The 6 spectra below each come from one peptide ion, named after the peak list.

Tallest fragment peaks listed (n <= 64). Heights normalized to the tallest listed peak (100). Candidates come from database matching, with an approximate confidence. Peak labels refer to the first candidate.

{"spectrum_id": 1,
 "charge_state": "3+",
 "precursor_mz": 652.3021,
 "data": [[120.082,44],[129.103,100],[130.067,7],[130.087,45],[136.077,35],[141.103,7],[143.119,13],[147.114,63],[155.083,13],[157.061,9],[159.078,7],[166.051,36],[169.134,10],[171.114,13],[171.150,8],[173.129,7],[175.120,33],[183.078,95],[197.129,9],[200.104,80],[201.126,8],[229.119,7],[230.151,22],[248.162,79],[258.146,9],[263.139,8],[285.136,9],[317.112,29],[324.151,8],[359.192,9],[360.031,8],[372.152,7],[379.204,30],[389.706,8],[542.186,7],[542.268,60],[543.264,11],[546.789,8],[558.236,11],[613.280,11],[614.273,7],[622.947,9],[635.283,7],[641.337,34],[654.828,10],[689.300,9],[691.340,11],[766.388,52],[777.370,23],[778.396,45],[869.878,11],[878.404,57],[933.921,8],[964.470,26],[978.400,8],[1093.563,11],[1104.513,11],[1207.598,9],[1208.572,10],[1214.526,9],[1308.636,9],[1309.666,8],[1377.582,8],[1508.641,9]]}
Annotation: 147.114 y1 +K; 248.162 y2 +T; 379.204 y3 +M; 542.268 y4 +Y; 641.337 y5 +V; 778.396 y6 +H; 389.706 y6++; 964.470 y7 +W; 546.789 y8++ +K; 1207.598 y9 +D; 1308.636 y10 +T; 654.828 y10++; 777.370 y12++ +NM; 878.404 y14++ +SD; 200.104 b2 +AQ; 129.103 y1-H2O; 130.087 y1-NH3; 230.151 y2-H2O; 869.878 y14-NH3++; 933.921 y15-NH3++; 183.078 b2-NH3; 263.139 int(VY); 317.112 int(SDN); 136.077 immonium Y
Rank 1: AQSDNMTDKWHVYMTK (prob. 0.99)
Precursor mass error: +6.7 ppm
Matched intensity: 64%

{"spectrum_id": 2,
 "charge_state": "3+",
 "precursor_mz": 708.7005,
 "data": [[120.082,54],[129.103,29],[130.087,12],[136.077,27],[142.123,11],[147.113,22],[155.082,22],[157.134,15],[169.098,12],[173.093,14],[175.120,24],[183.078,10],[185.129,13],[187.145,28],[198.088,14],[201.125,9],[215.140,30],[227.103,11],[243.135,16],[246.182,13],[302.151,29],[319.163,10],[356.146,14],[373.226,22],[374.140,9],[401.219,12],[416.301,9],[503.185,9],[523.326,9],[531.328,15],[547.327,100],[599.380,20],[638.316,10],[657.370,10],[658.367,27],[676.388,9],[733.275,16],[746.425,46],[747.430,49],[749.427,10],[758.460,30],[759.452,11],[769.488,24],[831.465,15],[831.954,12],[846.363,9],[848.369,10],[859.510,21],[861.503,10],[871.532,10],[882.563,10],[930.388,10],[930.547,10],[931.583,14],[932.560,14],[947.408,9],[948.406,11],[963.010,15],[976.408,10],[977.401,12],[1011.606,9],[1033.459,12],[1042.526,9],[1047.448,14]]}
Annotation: 175.120 y1 +R; 416.301 y3 +LK; 531.328 y4 +D; 758.460 y6 +NL; 871.532 y7 +I; 831.465 y14++; 183.078 b2-H2O; 1033.459 b9-H2O; 173.093 a2; 120.082 immonium F
Rank 1: EAFDFRPGMMAINLDLKR (prob. 0.90)
Precursor mass error: +6.6 ppm
Matched intensity: 17%
Protein match: S-adenosylmethionine synthase 3 (METK3, Q9SJL8)
Organism: Arabidopsis thaliana

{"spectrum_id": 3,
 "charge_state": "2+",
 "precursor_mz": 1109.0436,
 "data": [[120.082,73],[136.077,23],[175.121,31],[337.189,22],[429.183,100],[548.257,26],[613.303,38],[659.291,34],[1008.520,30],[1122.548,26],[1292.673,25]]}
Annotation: 613.303 y5; 1008.520 y9; 1122.548 y10 +N; 1292.673 y12 +GL; 429.183 b4; 659.291 b6-H2O; 120.082 immonium F
Rank 1: [-17.0265]-QIGM[+15.9949]FTFTGLNPAQVSFMTK (prob. 0.90)
Precursor mass error: +3.6 ppm
Matched intensity: 76%

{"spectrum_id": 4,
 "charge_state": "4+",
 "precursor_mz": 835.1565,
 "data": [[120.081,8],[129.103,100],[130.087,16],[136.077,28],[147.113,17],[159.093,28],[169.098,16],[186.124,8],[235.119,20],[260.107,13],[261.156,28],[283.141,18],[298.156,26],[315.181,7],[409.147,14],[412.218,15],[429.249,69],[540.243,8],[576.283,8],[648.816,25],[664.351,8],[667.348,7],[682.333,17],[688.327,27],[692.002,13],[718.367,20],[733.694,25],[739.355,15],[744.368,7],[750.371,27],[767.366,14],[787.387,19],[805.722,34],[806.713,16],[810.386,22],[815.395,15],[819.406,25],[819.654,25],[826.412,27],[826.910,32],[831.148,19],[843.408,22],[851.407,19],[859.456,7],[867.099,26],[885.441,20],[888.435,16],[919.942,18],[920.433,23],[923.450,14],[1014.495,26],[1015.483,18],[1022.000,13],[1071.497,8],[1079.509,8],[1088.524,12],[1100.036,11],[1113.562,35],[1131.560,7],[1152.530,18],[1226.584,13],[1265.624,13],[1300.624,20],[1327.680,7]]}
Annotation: 147.113 y1 +K; 261.156 y2 +N; 429.249 y4 +PA; 576.283 y5 +M[+15.9949]; 739.355 y6 +Y; 810.386 y7 +A; 923.450 y8 +L; 1152.530 y10 +ND; 1265.624 y11 +I; 750.371 y13++ +PH; 1226.584 y21++; 315.181 b2 +KW; 688.327 b5 +NVC[+57.0215]; 787.387 b6 +V; 648.816 b11++; 851.407 b14++ +LYE; 919.942 b15++ +H; 767.366 b19+++; 805.722 b20+++ +D; 843.408 b21+++ +L; 867.099 b22+++ +A; 129.103 y1-H2O; 130.087 y1-NH3; 412.218 y4-NH3; 298.156 b2-NH3; 169.098 int(PA); 235.119 int(HP); 260.107 int(VC[+57.0215]); 283.141 int(PAN); 136.077 immonium Y; 159.093 immonium W
Rank 1: KWNVC[+57.0215]VVGTHDLYEHPHINDLAYM[+15.9949]PANK (prob. 0.99)
Precursor mass error: +4.8 ppm
Matched intensity: 58%

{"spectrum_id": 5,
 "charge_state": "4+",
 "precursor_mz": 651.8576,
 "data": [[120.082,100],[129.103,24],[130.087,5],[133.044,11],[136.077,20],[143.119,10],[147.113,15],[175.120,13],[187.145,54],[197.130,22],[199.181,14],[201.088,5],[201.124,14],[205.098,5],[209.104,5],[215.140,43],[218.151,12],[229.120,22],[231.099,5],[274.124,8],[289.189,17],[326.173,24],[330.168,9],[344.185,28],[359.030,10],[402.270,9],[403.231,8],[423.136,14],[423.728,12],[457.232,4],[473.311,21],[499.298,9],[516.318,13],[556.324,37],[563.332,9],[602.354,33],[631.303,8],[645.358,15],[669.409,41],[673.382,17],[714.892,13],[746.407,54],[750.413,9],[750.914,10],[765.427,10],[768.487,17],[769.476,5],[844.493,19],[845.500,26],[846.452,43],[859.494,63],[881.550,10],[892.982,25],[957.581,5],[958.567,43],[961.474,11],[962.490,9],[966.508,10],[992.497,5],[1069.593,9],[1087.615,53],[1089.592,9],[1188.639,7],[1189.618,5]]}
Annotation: 147.113 y1 +K; 218.151 y2 +A; 289.189 y3 +A; 402.270 y4 +L; 473.311 y5 +A; 602.354 y6 +E; 673.382 y7 +A; 992.497 y10 +GDF; 1189.618 y22++; 563.332 b5; 765.427 b7 +TT; 714.892 b12++; 750.413 b13++ +A; 892.982 b16++ +IGD; 966.508 b17++ +F; 129.103 y1-H2O; 130.087 y1-NH3; 201.124 y2-NH3; 962.490 y18-NH3++; 199.181 a2; 120.082 immonium F; 136.077 immonium Y; 750.914 b13++ 13C
Rank 1: LLQHATTIYLHHAIGDFAEALAAK (prob. 0.99)
Precursor mass error: +5.9 ppm
Matched intensity: 33%

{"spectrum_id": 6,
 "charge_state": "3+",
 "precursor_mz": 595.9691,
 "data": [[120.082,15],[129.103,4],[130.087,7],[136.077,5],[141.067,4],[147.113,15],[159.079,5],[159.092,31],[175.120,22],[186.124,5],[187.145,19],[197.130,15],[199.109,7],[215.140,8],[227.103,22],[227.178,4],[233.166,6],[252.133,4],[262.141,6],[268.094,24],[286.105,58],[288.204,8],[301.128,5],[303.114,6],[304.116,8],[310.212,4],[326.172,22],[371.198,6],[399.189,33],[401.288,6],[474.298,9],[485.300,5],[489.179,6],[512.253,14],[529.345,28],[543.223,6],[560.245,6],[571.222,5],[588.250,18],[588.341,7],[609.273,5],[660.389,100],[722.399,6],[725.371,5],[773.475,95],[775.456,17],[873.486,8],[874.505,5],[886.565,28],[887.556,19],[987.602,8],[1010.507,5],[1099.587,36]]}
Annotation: 147.113 y1 +K; 262.141 y2 +D; 474.298 y4 +VL; 588.341 y5 +N; 873.486 y7 +VW; 1099.587 y9 +PE; 489.179 b5; 588.250 b6 +V; 129.103 y1-H2O; 130.087 y1-NH3; 571.222 b6-NH3; 159.079 a2; 159.092 immonium W
Rank 1: ADGMNVVPEVWNVLDK (prob. 0.99)
Precursor mass error: +4.9 ppm
Matched intensity: 19%

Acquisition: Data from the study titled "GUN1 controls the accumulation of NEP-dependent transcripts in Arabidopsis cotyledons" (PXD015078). Sample source (organism): Arabidopsis thaliana. The protein sample was treated with trypsin for digestion. The measurements were made on Q Exactive.